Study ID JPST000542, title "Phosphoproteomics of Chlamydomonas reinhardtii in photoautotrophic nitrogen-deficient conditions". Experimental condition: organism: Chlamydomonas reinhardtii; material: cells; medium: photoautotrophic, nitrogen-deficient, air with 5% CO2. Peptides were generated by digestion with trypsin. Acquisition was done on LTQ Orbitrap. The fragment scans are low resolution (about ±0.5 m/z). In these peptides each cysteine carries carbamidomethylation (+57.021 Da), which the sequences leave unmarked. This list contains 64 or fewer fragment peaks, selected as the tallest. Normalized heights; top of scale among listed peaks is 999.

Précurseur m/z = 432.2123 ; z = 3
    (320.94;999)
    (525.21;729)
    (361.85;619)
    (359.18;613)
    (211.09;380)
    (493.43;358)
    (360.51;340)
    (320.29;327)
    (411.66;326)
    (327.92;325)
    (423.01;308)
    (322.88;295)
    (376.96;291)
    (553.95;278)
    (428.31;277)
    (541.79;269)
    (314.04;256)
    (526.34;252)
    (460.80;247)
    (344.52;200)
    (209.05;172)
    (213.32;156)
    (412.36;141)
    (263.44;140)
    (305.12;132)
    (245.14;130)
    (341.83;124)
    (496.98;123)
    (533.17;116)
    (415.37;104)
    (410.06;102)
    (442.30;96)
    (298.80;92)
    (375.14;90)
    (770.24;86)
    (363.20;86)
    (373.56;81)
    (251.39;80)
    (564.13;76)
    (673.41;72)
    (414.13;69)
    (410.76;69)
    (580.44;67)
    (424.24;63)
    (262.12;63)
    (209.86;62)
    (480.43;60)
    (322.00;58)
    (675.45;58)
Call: LVQALPM[Oxidation]S[Phospho]PSR
Estimated probability: 0.99
Runners-up: nothing close
Mods: oxidation on M7 and phosphorylation on S8; Formula: C52H92N15O19PS; Matched intensity: 20%; Bonds covered: 6 of 10; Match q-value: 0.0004; Precursor neutral mass: 1293.615 Da; Order not shown by the fragments: L1-V2, Q3-A4, M7-S8, S10-R11
Peak assignments: 213.32 b2; 245.14 y2-NH3; 262.12 y2; 263.44 b5^2; 359.18 y3; 412.36 b4; 428.31 y4-H3PO4; 442.30 y7^2; 541.79 y9^2; 673.41 y5; 770.24 y6